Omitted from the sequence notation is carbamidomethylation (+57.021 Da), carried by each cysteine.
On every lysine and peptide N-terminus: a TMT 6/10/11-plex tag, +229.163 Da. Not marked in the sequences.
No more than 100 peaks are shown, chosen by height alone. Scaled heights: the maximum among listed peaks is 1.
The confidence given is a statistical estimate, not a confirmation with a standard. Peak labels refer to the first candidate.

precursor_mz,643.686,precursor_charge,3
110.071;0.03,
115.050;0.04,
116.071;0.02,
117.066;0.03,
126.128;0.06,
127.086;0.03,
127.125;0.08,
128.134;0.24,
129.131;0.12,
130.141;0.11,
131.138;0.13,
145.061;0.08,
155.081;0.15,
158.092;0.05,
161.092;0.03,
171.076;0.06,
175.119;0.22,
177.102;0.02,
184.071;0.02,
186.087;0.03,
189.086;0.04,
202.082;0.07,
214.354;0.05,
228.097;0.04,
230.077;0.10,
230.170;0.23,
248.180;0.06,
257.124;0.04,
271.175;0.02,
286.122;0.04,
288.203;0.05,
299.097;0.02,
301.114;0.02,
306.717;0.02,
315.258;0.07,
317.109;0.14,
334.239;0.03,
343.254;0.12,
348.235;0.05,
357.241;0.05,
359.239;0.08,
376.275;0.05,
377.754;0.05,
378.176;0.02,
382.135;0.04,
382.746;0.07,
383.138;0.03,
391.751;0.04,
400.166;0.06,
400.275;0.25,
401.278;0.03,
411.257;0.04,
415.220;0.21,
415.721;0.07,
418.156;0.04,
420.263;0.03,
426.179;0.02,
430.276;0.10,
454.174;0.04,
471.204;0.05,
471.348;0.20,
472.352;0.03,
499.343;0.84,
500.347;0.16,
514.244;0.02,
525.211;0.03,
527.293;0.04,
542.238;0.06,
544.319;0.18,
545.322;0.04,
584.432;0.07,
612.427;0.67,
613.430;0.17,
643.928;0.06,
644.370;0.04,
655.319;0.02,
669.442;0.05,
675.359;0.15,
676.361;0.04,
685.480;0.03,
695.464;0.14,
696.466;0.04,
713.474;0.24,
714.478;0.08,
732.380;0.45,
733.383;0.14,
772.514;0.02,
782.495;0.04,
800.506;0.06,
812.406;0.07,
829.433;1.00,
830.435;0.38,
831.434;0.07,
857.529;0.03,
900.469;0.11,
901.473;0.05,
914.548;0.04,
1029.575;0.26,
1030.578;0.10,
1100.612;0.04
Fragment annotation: 175.12 = y1 +R, 288.20 = y2 +I, 359.24 = y3 +A, 430.28 = y4 +A, 544.32 = y5 +N, 675.36 = y6 +M, 732.38 = y7 +G, 829.43 = y8 +P, 415.22 = y8 2+, 900.47 = y9 +A, 343.25 = b1 +I, 400.28 = b2 +G, 499.34 = b3 +V, 612.43 = b4 +L, 713.47 = b5 +T, 800.51 = b6 +S, 857.53 = b7 +G, 914.55 = b8 +G, 1029.58 = b9 +D, 1100.61 = b10 +A, 158.09 = y1-NH3, 271.18 = y2-NH3, 527.29 = y5-NH3, 812.41 = y8-NH3, 695.46 = b5-H2O, 782.50 = b6-H2O, 315.26 = a1, 471.35 = a3, 584.43 = a4, 685.48 = a5, 772.51 = a6, 115.05 = GG internal, 117.07 = SG-CO internal, 127.09 = PG-CO internal, 145.06 = SG internal, 155.08 = PG internal, 161.09 = TS-CO internal, 171.08 = TS-H2O internal, 184.07 = SGG-H2O internal, 186.09 = NA internal, 189.09 = TS internal, 202.08 = SGG internal, 230.08 = GGD internal, 257.12 = NAA internal, 286.12 = PGM internal, 301.11 = GGDA internal, 317.11 = SGGD internal, 400.17 = PGMN internal, 471.20 = PGMNA internal, 542.24 = PGMNAA internal, 230.17 = cleaved tag, 126.13 = reporter, 127.13 = reporter, 128.13 = reporter, 129.13 = reporter, 130.14 = reporter, 131.14 = reporter, 401.28 = b2 M+1, 415.72 = y8 2+ M+1, 472.35 = a3 M+1, 500.35 = b3 M+1, 545.32 = y5 M+1, 613.43 = b4 M+1, 676.36 = y6 M+1, 696.47 = b5-H2O M+1, 714.48 = b5 M+1, 733.38 = y7 M+1, 830.44 = y8 M+1, 831.43 = y8 M+2, 901.47 = y9 M+1, 1030.58 = b9 M+1
Best candidate: IGVLTSGGDAPGMNAAIR 99%
PTMs: only the fixed ones
Theoretical neutral mass: 1928.0352 Da
Intensity explained: 89%
Stretches of unproven order: none

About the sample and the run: Proteins were digested with trypsin.